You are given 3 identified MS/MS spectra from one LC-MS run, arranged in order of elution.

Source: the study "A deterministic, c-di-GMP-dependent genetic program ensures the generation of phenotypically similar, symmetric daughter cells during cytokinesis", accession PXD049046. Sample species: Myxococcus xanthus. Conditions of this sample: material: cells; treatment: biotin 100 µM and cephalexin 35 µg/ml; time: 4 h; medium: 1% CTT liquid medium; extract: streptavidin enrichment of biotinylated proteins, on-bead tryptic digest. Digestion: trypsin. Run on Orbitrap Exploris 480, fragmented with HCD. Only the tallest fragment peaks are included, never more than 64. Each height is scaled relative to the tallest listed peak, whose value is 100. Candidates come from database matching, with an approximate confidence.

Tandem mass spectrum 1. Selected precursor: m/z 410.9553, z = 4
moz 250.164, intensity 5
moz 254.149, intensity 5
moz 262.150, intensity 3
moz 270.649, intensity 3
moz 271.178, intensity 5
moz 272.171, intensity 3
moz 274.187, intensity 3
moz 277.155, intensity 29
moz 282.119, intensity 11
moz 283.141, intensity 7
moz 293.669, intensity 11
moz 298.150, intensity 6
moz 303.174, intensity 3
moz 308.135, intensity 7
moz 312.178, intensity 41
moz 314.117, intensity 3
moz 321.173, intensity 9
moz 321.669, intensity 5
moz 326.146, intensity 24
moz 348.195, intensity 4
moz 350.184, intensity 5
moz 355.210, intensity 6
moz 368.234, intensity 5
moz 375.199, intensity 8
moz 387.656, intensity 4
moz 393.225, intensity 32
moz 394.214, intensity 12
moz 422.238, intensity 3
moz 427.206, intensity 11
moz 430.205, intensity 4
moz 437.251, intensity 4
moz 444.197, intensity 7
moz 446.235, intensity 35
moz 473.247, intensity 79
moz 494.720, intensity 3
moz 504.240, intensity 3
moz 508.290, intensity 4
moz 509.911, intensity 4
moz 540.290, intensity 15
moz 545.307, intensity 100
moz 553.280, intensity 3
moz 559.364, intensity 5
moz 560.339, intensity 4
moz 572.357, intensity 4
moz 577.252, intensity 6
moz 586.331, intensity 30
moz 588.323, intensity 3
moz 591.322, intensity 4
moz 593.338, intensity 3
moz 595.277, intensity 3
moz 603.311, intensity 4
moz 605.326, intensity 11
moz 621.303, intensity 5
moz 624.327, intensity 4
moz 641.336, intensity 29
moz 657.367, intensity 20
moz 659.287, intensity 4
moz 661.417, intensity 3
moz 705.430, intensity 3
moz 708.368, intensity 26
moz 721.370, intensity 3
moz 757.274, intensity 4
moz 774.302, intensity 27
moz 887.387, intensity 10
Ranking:
* IGRTDDNDITLDHR, probability 0.90
Modifications: none
Elemental formula: C66H109N23O26
Explained intensity: 17%
Residues the ladder does not order: G2-D8, H13-R14
Fragment assignments:
moz 250.164, intensity 5, annotation ?
moz 254.149, intensity 5, annotation ?
moz 262.150, intensity 3, annotation ?
moz 270.649, intensity 3, annotation y4++
moz 271.178, intensity 5, annotation ?
moz 272.171, intensity 3, annotation ?
moz 274.187, intensity 3, annotation ?
moz 277.155, intensity 29, annotation ?
moz 282.119, intensity 11, annotation ?
moz 283.141, intensity 7, annotation ?
moz 293.669, intensity 11, annotation ?
moz 298.150, intensity 6, annotation ?
moz 303.174, intensity 3, annotation ?
moz 308.135, intensity 7, annotation ?
moz 312.178, intensity 41, annotation y2+
moz 314.117, intensity 3, annotation ?
moz 321.173, intensity 9, annotation y5++
moz 321.669, intensity 5, annotation ?
moz 326.146, intensity 24, annotation ?
moz 348.195, intensity 4, annotation ?
moz 350.184, intensity 5, annotation ?
moz 355.210, intensity 6, annotation ?
moz 368.234, intensity 5, annotation ?
moz 375.199, intensity 8, annotation ?
moz 387.656, intensity 4, annotation ?
moz 393.225, intensity 32, annotation ?
moz 394.214, intensity 12, annotation ?
moz 422.238, intensity 3, annotation ?
moz 427.206, intensity 11, annotation y3+
moz 430.205, intensity 4, annotation ?
moz 437.251, intensity 4, annotation ?
moz 444.197, intensity 7, annotation b8++
moz 446.235, intensity 35, annotation ?
moz 473.247, intensity 79, annotation ?
moz 494.720, intensity 3, annotation ?
moz 504.240, intensity 3, annotation ?
moz 508.290, intensity 4, annotation ?
moz 509.911, intensity 4, annotation y13+++
moz 540.290, intensity 15, annotation y4+
moz 545.307, intensity 100, annotation ?
moz 553.280, intensity 3, annotation ?
moz 559.364, intensity 5, annotation ?
moz 560.339, intensity 4, annotation ?
moz 572.357, intensity 4, annotation ?
moz 577.252, intensity 6, annotation ?
moz 586.331, intensity 30, annotation ?
moz 588.323, intensity 3, annotation ?
moz 591.322, intensity 4, annotation ?
moz 593.338, intensity 3, annotation ?
moz 595.277, intensity 3, annotation ?
moz 603.311, intensity 4, annotation ?
moz 605.326, intensity 11, annotation ?
moz 621.303, intensity 5, annotation ?
moz 624.327, intensity 4, annotation ?
moz 641.336, intensity 29, annotation y5+
moz 657.367, intensity 20, annotation ?
moz 659.287, intensity 4, annotation ?
moz 661.417, intensity 3, annotation ?
moz 705.430, intensity 3, annotation ?
moz 708.368, intensity 26, annotation ?
moz 721.370, intensity 3, annotation ?
moz 757.274, intensity 4, annotation ?
moz 774.302, intensity 27, annotation ?
moz 887.387, intensity 10, annotation b8+

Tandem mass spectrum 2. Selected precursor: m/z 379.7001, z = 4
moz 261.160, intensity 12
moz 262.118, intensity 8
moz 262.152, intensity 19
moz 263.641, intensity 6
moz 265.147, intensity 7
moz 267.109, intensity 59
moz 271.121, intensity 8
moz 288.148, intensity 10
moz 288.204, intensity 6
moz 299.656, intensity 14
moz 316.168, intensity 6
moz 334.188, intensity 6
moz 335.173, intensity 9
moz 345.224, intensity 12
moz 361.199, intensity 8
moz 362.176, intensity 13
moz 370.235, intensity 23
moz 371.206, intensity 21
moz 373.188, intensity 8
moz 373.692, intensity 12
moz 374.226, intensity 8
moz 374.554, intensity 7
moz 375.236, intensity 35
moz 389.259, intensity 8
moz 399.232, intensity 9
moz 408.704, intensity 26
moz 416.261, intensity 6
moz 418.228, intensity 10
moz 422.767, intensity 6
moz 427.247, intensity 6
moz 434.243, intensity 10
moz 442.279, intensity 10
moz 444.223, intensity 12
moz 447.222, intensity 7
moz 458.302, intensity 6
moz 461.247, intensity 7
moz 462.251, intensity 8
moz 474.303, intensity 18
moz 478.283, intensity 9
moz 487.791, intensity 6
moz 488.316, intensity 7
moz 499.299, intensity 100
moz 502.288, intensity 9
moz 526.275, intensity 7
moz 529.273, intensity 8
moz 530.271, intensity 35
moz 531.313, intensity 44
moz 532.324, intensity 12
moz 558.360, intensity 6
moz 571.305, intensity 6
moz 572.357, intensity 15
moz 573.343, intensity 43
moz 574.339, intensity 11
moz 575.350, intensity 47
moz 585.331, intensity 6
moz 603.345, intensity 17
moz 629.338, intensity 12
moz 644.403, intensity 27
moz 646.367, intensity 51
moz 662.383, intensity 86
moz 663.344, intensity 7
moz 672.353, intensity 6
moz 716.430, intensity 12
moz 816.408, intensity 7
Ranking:
* MRIEVAGSTHVGMK, probability 0.90
Modifications: none
Elemental formula: C63H110N20O19S2
Explained intensity: 14%
Residues the ladder does not order: I3-E4, G7-S8, G12-K14
Fragment assignments:
moz 261.160, intensity 12, annotation ?
moz 262.118, intensity 8, annotation ?
moz 262.152, intensity 19, annotation ?
moz 263.641, intensity 6, annotation ?
moz 265.147, intensity 7, annotation ?
moz 267.109, intensity 59, annotation ?
moz 271.121, intensity 8, annotation b2-NH3+
moz 288.148, intensity 10, annotation b2+
moz 288.204, intensity 6, annotation ?
moz 299.656, intensity 14, annotation ?
moz 316.168, intensity 6, annotation ?
moz 334.188, intensity 6, annotation ?
moz 335.173, intensity 9, annotation y3+
moz 345.224, intensity 12, annotation ?
moz 361.199, intensity 8, annotation ?
moz 362.176, intensity 13, annotation ?
moz 370.235, intensity 23, annotation ?
moz 371.206, intensity 21, annotation ?
moz 373.188, intensity 8, annotation ?
moz 373.692, intensity 12, annotation ?
moz 374.226, intensity 8, annotation ?
moz 374.554, intensity 7, annotation ?
moz 375.236, intensity 35, annotation ?
moz 389.259, intensity 8, annotation ?
moz 399.232, intensity 9, annotation ?
moz 408.704, intensity 26, annotation y8++
moz 416.261, intensity 6, annotation ?
moz 418.228, intensity 10, annotation ?
moz 422.767, intensity 6, annotation ?
moz 427.247, intensity 6, annotation ?
moz 434.243, intensity 10, annotation y4+
moz 442.279, intensity 10, annotation ?
moz 444.223, intensity 12, annotation y9++
moz 447.222, intensity 7, annotation ?
moz 458.302, intensity 6, annotation ?
moz 461.247, intensity 7, annotation ?
moz 462.251, intensity 8, annotation y13+++
moz 474.303, intensity 18, annotation ?
moz 478.283, intensity 9, annotation ?
moz 487.791, intensity 6, annotation ?
moz 488.316, intensity 7, annotation ?
moz 499.299, intensity 100, annotation ?
moz 502.288, intensity 9, annotation ?
moz 526.275, intensity 7, annotation ?
moz 529.273, intensity 8, annotation ?
moz 530.271, intensity 35, annotation b4+
moz 531.313, intensity 44, annotation ?
moz 532.324, intensity 12, annotation ?
moz 558.360, intensity 6, annotation ?
moz 571.305, intensity 6, annotation y5+
moz 572.357, intensity 15, annotation ?
moz 573.343, intensity 43, annotation ?
moz 574.339, intensity 11, annotation ?
moz 575.350, intensity 47, annotation ?
moz 585.331, intensity 6, annotation ?
moz 603.345, intensity 17, annotation ?
moz 629.338, intensity 12, annotation b5+
moz 644.403, intensity 27, annotation ?
moz 646.367, intensity 51, annotation ?
moz 662.383, intensity 86, annotation ?
moz 663.344, intensity 7, annotation ?
moz 672.353, intensity 6, annotation y6+
moz 716.430, intensity 12, annotation ?
moz 816.408, intensity 7, annotation y8+
Likely also present: YEKIEVLSR (3+), giving y2+ 262.152, y3+ 375.236, y4+ 474.303, y5+ 603.345, y6+ 716.430

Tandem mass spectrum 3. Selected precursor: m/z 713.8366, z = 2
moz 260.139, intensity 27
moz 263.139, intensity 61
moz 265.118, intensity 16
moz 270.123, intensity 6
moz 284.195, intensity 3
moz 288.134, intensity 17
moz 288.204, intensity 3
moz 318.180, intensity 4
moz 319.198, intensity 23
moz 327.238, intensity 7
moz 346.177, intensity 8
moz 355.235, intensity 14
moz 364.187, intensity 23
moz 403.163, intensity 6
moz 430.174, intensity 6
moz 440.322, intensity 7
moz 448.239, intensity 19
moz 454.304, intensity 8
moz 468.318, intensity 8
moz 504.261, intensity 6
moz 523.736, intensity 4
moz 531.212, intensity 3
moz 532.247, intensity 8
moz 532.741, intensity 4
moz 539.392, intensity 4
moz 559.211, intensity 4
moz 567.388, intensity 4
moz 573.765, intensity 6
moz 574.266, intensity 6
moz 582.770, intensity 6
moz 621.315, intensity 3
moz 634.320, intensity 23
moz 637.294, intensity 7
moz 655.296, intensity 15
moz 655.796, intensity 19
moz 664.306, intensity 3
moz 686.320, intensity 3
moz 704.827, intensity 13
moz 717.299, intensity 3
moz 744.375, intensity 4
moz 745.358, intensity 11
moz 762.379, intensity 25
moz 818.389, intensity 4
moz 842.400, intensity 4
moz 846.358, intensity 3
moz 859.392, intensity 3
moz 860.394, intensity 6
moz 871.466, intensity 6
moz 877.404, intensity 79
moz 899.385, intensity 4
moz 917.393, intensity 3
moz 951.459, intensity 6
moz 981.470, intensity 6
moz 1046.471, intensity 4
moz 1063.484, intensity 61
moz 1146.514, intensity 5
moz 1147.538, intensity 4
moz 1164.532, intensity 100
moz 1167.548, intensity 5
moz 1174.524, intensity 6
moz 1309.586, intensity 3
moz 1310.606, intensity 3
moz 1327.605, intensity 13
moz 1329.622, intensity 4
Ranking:
* VYTWDQWEATK, probability 0.99
Modifications: none
Elemental formula: C67H91N15O20
Explained intensity: 79%
Residues the ladder does not order: A9-K11
Fragment assignments:
moz 260.139, intensity 27, annotation internal-TW-CO
moz 263.139, intensity 61, annotation b2+
moz 265.118, intensity 16, annotation internal-YT
moz 270.123, intensity 6, annotation internal-TW-H2O
moz 284.195, intensity 3, annotation ?
moz 288.134, intensity 17, annotation internal-TW
moz 288.204, intensity 3, annotation ?
moz 318.180, intensity 4, annotation ?
moz 319.198, intensity 23, annotation y3+
moz 327.238, intensity 7, annotation ?
moz 346.177, intensity 8, annotation b3-H2O+
moz 355.235, intensity 14, annotation ?
moz 364.187, intensity 23, annotation b3+
moz 403.163, intensity 6, annotation internal-TWD
moz 430.174, intensity 6, annotation internal-WDQ
moz 440.322, intensity 7, annotation ?
moz 448.239, intensity 19, annotation y4+
moz 454.304, intensity 8, annotation ?
moz 468.318, intensity 8, annotation ?
moz 504.261, intensity 6, annotation ?
moz 523.736, intensity 4, annotation y8-NH3++
moz 531.212, intensity 3, annotation ?
moz 532.247, intensity 8, annotation y8++
moz 532.741, intensity 4, annotation ?
moz 539.392, intensity 4, annotation ?
moz 559.211, intensity 4, annotation internal-DQWE
moz 567.388, intensity 4, annotation ?
moz 573.765, intensity 6, annotation y9-H2O++
moz 574.266, intensity 6, annotation y9-H2O++ iso1
moz 582.770, intensity 6, annotation y9++
moz 621.315, intensity 3, annotation ?
moz 634.320, intensity 23, annotation y5+
moz 637.294, intensity 7, annotation ?
moz 655.296, intensity 15, annotation y10-H2O++
moz 655.796, intensity 19, annotation y10-H2O++ iso1
moz 664.306, intensity 3, annotation y10++
moz 686.320, intensity 3, annotation ?
moz 704.827, intensity 13, annotation precursor-H2O++
moz 717.299, intensity 3, annotation ?
moz 744.375, intensity 4, annotation ?
moz 745.358, intensity 11, annotation y6-NH3+
moz 762.379, intensity 25, annotation y6+
moz 818.389, intensity 4, annotation ?
moz 842.400, intensity 4, annotation ?
moz 846.358, intensity 3, annotation ?
moz 859.392, intensity 3, annotation y7-H2O+
moz 860.394, intensity 6, annotation ?
moz 871.466, intensity 6, annotation ?
moz 877.404, intensity 79, annotation y7+
moz 899.385, intensity 4, annotation ?
moz 917.393, intensity 3, annotation ?
moz 951.459, intensity 6, annotation ?
moz 981.470, intensity 6, annotation ?
moz 1046.471, intensity 4, annotation ?
moz 1063.484, intensity 61, annotation y8+
moz 1146.514, intensity 5, annotation y9-H2O+
moz 1147.538, intensity 4, annotation ?
moz 1164.532, intensity 100, annotation y9+
moz 1167.548, intensity 5, annotation ?
moz 1174.524, intensity 6, annotation ?
moz 1309.586, intensity 3, annotation y10-H2O+
moz 1310.606, intensity 3, annotation ?
moz 1327.605, intensity 13, annotation y10+
moz 1329.622, intensity 4, annotation ?